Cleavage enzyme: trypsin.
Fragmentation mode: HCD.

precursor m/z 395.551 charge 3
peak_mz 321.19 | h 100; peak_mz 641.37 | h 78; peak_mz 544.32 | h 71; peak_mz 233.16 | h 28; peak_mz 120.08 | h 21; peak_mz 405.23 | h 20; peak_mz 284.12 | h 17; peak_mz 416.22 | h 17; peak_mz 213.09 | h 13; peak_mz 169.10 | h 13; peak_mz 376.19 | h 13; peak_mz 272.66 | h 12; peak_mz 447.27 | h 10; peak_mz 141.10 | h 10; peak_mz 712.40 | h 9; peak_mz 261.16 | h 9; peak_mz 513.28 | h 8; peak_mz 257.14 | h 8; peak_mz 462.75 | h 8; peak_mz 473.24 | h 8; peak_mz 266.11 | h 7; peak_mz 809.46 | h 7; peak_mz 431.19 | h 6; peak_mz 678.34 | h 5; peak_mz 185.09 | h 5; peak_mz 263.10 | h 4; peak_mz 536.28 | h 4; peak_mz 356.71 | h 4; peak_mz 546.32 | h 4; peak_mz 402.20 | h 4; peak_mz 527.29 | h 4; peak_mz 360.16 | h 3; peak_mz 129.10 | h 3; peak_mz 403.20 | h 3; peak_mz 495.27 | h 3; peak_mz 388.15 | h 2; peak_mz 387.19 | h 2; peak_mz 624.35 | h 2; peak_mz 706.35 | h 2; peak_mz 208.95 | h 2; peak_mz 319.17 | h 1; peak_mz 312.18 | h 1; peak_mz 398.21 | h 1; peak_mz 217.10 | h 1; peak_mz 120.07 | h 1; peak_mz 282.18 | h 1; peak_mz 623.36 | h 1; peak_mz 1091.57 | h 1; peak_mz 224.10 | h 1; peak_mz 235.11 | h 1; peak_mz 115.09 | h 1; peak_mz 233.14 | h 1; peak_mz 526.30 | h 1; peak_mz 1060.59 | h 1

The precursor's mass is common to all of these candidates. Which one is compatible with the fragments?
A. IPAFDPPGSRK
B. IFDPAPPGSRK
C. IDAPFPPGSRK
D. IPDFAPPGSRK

Answer: B, IFDPAPPGSRK. Matched b and y ions: 7 for A, 14 for B, 6 for C and 9 for D.

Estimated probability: 0.99
Explained peaks:
447.27 → y4
544.32 → y5
272.66 → y5^2
641.37 → y6
321.19 → y6^2
712.40 → y7
356.71 → y7^2
809.46 → y8
405.23 → y8^2
462.75 → y9^2
536.28 → y10^2
261.16 → b2
376.19 → b3
473.24 → b4
129.10 → y1-H2O
527.29 → y5-NH3
623.36 → y6-H2O
624.35 → y6-NH3
312.18 → y6-H2O^2
233.16 → a2
141.10 → PA-CO internal
169.10 → PA internal
185.09 → DP-CO internal
213.09 → DP internal
235.11 → FD-CO internal
263.10 → FD internal
284.12 → DPA internal
360.16 → FDP internal
398.21 → PGSR internal
431.19 → FDPA internal
495.27 → PPGSR internal
120.08 → immonium F